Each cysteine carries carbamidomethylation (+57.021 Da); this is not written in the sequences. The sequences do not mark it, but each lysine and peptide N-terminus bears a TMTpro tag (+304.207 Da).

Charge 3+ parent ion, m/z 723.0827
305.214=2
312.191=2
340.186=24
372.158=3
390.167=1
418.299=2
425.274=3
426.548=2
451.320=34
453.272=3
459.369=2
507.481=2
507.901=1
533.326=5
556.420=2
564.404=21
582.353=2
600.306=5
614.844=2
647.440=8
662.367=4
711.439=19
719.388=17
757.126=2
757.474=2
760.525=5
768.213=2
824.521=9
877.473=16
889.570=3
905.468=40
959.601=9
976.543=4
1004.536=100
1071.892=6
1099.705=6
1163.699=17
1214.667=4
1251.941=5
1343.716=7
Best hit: LDEGWVPLEIM(ox)IK
Match probability: 99%
Mods: oxidation on M11 | Precursor error: +0.3 ppm | Explained intensity: 90% | Backbone bonds with an ion: 11 of 12 | Residues the ladder does not order: P7-L8
Annotated peaks: tag ion = 305.214 | int(PLE) = 340.186 | int(EIM(ox)-H2O) = 372.158 | int(EIM(ox)) = 390.167 | b1 = 418.299 | y1 = 451.320 | int(PLEI) = 453.272 | b2 = 533.326 | y2 = 564.404 | y7(2+) = 582.353 | int(PLEIM(ox)) = 600.306 | y3-CH4SO = 647.440 | b3 = 662.367 | y3 = 711.439 | b4 = 719.388 | y4-CH4SO = 760.525 | y4 = 824.521 | a5 = 877.473 | y5-CH4SO = 889.570 | b5 = 905.468 | a6 = 976.543 | b6 = 1004.536 | y7-CH4SO = 1099.705 | y7 = 1163.699 | b8 = 1214.667 | b9 = 1343.716

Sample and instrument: The biological source of the sample is Homo sapiens. Recorded for this sample: run type: fraction series; extract: whole proteome (no phospho-enrichment); tmt channels: vehicle (DMSO) or ALK inhibitor (AL1), monoculture or coculture with fibroblasts, 4 replicates each; fraction: 17. Digestion was done with trypsin. Instrument: Q Exactive.